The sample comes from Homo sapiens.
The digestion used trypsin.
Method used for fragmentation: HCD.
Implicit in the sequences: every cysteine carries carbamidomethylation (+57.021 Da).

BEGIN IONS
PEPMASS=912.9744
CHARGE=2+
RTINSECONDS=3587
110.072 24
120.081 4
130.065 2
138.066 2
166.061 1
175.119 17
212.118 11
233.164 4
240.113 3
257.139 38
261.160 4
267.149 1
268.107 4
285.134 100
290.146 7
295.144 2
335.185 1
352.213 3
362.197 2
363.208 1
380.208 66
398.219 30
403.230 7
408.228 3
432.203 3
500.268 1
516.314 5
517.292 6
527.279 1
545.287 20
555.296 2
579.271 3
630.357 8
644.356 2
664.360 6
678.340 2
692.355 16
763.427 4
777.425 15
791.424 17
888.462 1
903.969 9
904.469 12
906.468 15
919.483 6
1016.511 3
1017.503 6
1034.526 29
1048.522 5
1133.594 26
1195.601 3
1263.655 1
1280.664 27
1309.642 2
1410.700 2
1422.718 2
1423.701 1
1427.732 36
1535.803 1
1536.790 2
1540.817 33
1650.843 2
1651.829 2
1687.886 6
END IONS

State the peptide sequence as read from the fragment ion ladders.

The precursor ion (m/z 912.9744, charge 2+) has a neutral mass of 1823.934 Da.

Reading from the C-terminal end, the y series starts at water plus a proton (19.018):
y1 175.119: +156.101 = R
y2 290.146: +115.027 = D
y3 403.230: +113.084 = L/I
y4 516.314: +113.084 = L/I
y5 630.357: +114.043 = N
y6 777.425: +147.068 = F
y7 906.468: +129.043 = E
y8 1034.526: +128.058 = Q
y9 1133.594: +99.068 = V
y10 1280.664: +147.070 = F
y11 1427.732: +147.068 = F
y12 1540.817: +113.085 = L/I
y13 1687.886: +147.069 = F
From the last y ion to the whole peptide (MH+): 137.06 = H

With a proton (1.007) as the starting point, the b ladder from the N-terminus reads:
b2 285.134: +284.127 = a gap, perhaps F + H
b3 398.219: +113.085 = L/I
b4 545.287: +147.068 = F
b5 692.355: +147.068 = F
b6 791.424: +99.069 = V
b7 919.483: +128.059 = Q
b8 1048.522: +129.039 = E
b9 1195.601: +147.079 = F
b10 1309.642: +114.041 = N
b11 1422.718: +113.076 = L/I
b12 1535.803: +113.085 = L/I
b13 1650.843: +115.040 = D
Whole peptide (MH+, less water) minus the last b ion: 156.09 = R

This spectrum was matched to HFIFFVQEFNLIDR, which has a computed mass of 1823.936 Da. These steps cannot tell L from I.

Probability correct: 99%
Peak annotations:
175.12 → y1
290.15 → y2
403.23 → y3
516.31 → y4
630.36 → y5
777.43 → y6
906.47 → y7
1034.53 → y8
1133.59 → y9
1280.66 → y10
1427.73 → y11
1540.82 → y12
1687.89 → y13
285.13 → b2
398.22 → b3
545.29 → b4
692.36 → b5
791.42 → b6
919.48 → b7
1048.52 → b8
1195.60 → b9
1309.64 → b10
1422.72 → b11
1535.80 → b12
1650.84 → b13
888.46 → y7-H2O
1016.51 → y8-H2O
1017.50 → y8-NH3
1410.70 → y11-NH3
380.21 → b3-H2O
527.28 → b4-H2O
257.14 → a2
517.29 → a4
664.36 → a5
763.43 → a6
903.97 → precursor-H2O 2+
904.47 → precursor-NH3 2+
233.16 → int. FI-CO
261.16 → int. FI
267.15 → int. FF-CO
295.14 → int. FF
408.23 → int. FIF
555.30 → int. FIFF
110.07 → imm(H)
120.08 → imm(F)